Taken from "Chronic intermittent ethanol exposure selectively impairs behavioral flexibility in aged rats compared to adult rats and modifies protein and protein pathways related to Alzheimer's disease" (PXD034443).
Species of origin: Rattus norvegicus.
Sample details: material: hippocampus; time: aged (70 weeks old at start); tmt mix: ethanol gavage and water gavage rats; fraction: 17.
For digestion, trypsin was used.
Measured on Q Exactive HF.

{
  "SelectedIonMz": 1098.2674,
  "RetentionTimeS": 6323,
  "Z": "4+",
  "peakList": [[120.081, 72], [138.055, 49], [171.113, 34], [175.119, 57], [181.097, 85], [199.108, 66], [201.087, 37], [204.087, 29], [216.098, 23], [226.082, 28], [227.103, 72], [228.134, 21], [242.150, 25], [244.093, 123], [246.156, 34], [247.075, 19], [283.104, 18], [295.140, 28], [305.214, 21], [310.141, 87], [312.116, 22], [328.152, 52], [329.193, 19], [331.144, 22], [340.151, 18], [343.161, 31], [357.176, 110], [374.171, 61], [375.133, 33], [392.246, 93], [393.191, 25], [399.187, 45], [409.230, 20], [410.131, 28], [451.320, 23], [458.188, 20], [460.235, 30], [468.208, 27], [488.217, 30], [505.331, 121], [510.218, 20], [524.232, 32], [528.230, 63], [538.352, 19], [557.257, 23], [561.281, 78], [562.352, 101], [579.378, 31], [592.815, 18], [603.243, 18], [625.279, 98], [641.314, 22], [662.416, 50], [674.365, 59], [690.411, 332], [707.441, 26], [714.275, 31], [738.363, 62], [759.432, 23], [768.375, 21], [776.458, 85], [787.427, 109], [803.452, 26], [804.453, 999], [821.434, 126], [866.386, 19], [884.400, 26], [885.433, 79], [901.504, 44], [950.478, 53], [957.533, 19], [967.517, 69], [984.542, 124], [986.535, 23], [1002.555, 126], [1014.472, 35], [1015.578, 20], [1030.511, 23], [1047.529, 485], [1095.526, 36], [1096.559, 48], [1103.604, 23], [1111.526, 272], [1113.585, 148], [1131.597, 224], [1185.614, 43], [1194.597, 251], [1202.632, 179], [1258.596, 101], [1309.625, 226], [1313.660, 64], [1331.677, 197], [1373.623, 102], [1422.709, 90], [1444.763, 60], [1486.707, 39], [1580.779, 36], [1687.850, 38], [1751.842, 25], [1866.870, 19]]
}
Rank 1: [TMTpro]-SLGQNPTEAELQDMINEVDADGNGTIDFPEFLTMM[Oxidation]AR (prob. 90%); or [TMTpro]-SLGQNPTEAELQDMINEVDADGNGTIDFPEFLTM[Oxidation]MAR (prob. 5%)
Mods: a TMTpro tag on the N-terminus and oxidation on M35
Molecular formula: C180[13C]7H294N46[15N]2O67S3
Calculated mass: 4389.0412 Da
Mass error: -0.2 ppm
Bonds covered: 24 of 36
Precursor neutral mass: 4389.040 Da
Ion assignments (best match): 804.453 (b(5)); 1047.529 (y(9)-64); 690.411 (b(4)); 1111.526 (y(9)); 1194.597 (y(10)-64); 1309.625 (y(11)-64); 1131.597 (b(8)); 1331.677 (b(10)); 1202.632 (b(9)); 1113.585 (b(8)-18); 821.434 (y(7)-64); 1002.555 (b(7)); 984.542 (b(7)-18); 244.093 (internal QD); 505.331 (b(2)); 357.176 (internal LQD); 787.427 (b(5)-17); 1373.623 (y(11)); 562.352 (b(3)); 1258.596 (y(10)); 625.279 (y(5)); 392.246 (b(1)); 1422.709 (y(12)-64); 310.141 (internal PTE-18); 181.097 (internal PT-18); 776.458 (a(5)); 885.433 (y(7)); 561.281 (y(5)-64); 227.103 (internal PE); 120.081 (imm. F); 199.108 (internal PT); 1313.660 (b(10)-18); 528.230 (internal PTEAE); 738.363 (y(6)); 374.171 (internal FPE); 1444.763 (b(11)); 674.365 (y(6)-64); 175.119 (y(1)); 950.478 (y(8)-64); 328.152 (internal PTE); 662.416 (a(4)); 399.187 (internal PTEA); 901.504 (b(6)); 1185.614 (b(9)-17); 1486.707 (y(12)); 1687.850 (b(13)); 201.087 (internal EA); 1580.779 (y(14)-64); 1014.472 (y(8)); 246.156 (y(2)); 171.113 (internal LG); 375.133 (internal QDM); 524.232 (y(4)); 343.161 (internal NEV); 488.217 (internal LQDM); 460.235 (y(4)-64); 393.191 (y(3)); 242.150 (internal LQ); 1751.842 (y(16)-64); 1103.604 (a(8)); 216.098 (internal QD-28); 641.314 (internal PTEAEL); 305.214 (intact tag); 228.134 (internal IN); 458.188 (internal NEVD); 329.193 (y(3)-64); 1866.870 (y(17)-64); 247.075 (internal DM)